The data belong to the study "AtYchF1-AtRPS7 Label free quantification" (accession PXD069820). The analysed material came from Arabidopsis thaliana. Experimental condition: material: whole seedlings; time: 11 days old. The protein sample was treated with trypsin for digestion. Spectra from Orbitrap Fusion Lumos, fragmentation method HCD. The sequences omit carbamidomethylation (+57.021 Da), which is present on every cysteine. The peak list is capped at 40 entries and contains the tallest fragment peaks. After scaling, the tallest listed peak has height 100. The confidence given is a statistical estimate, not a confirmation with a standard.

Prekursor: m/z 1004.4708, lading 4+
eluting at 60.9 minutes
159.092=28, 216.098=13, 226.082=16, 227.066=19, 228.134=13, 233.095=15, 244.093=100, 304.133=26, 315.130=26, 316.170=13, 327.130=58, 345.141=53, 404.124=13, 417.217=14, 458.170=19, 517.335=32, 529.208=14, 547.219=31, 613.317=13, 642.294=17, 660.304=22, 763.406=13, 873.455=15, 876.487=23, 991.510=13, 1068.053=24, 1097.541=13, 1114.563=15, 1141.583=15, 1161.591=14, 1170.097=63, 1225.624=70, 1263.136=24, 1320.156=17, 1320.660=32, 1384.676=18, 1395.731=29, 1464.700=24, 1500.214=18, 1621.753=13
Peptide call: DQTMALINEACENWGFFEIVNHGLPHDLMDKIEK
Estimated probability: 90%
Chemical formula: C177H268N46O55S3 | Error: -5.2 ppm | Intensity explained: 97% | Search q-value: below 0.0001 | Precursor neutral mass: 4013.854 Da | Order taken from the database: D1-Q2, M4-A5, N8-E9, F17-I19, V20-H22, G23-L24, P25-H26, M29-D30, K31-K34
Assigned peaks: 159.092 (imm. W), 216.098 (a2), 226.082 (b2-H2O), 227.066 (b2-NH3), 228.134 (internal IN), 233.095 (internal TM), 244.093 (b2), 304.133 (internal TMA), 315.130 (internal NEA), 316.170 (internal MAL), 327.130 (b3-H2O), 345.141 (b3), 404.124 (internal CEN), 417.217 (internal TMAL), 458.170 (b4-H2O), 517.335 (y4), 529.208 (b5-H2O), 547.219 (b5), 613.317 (y10++), 642.294 (b6-H2O), 660.304 (b6), 763.406 (y6), 873.455 (y15++), 876.487 (y7), 991.510 (y8), 1068.053 (y18++), 1141.583 (y19++), 1161.591 (y20-NH3++), 1170.097 (y20++), 1225.624 (y10), 1263.136 (y21++), 1320.156 (y22++), 1320.660 (y22++ isotope), 1384.676 (y23++), 1395.731 (y12), 1464.700 (y24++), 1500.214 (y25++), 1621.753 (y27++)